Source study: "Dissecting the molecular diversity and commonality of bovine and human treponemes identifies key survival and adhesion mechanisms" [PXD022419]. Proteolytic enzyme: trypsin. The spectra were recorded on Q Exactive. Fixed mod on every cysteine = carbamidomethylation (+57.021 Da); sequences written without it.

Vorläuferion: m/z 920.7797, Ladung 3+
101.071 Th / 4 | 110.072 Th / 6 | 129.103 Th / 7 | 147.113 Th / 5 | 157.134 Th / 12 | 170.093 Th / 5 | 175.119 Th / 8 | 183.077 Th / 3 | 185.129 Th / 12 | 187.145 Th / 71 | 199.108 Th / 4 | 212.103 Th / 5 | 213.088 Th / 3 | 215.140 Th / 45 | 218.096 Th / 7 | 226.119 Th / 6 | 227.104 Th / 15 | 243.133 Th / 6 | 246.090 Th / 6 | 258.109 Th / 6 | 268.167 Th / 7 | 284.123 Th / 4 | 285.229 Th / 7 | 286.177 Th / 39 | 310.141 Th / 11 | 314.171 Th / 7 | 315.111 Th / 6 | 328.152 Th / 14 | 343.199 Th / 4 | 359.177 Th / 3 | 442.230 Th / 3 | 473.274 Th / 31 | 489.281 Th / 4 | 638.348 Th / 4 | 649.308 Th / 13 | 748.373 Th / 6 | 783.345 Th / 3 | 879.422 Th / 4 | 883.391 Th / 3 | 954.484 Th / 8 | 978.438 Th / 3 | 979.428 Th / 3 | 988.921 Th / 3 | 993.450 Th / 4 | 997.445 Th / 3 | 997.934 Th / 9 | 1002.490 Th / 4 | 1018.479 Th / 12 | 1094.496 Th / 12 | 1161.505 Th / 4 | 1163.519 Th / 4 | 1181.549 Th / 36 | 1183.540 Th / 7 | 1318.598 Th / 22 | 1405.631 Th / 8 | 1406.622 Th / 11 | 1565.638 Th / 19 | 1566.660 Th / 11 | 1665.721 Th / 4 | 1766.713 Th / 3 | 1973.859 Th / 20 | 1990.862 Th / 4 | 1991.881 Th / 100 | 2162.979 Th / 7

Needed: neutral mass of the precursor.
Evaluating 3 × (m/z − 1.00728) gives 2759.317 Da.

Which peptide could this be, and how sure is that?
{"TIALEAGIPETVCSHSTNMVCGSGLR": "99%"}

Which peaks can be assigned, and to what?
110.072 immonium H
157.134 internal IA-CO
175.119 y1
185.129 internal IA
187.145 a2
199.108 internal PE-CO
215.140 b2
218.096 internal NM-CO
227.104 internal PE
243.133 internal LE
246.090 internal NM
258.109 internal EAG
268.167 b3-H2O
286.177 b3
310.141 internal PET-H2O
314.171 internal ALE
328.152 internal PET
489.281 y5
638.348 b7-H2O
649.308 y6
748.373 y7
783.345 y14++
879.422 y8
883.391 y16++
993.450 y9
1094.496 y10
1163.519 y11-H2O
1181.549 y11
1318.598 y12
1405.631 y13
1406.622 y13 isotope
1565.638 y14
1973.859 y18-H2O
1991.881 y18